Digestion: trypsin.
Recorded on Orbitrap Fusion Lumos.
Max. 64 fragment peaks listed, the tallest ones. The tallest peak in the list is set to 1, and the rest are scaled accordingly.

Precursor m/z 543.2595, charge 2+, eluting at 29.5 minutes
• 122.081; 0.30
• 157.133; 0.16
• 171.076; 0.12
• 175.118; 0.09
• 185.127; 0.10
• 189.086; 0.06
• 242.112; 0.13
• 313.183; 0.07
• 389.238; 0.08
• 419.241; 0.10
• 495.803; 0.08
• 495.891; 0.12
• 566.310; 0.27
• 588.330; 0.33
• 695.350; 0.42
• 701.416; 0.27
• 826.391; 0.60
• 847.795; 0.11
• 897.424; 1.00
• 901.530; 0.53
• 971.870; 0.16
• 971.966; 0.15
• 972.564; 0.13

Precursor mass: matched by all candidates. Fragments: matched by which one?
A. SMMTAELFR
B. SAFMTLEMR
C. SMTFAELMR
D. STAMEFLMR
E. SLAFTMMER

The peptide is STAMEFLMR (D).

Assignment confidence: 99%
Fragment assignments:
175.118 y1
419.241 y3
566.310 y4
695.350 y5
826.391 y6
897.424 y7
189.086 b2
171.076 b2-H2O
242.112 b3-H2O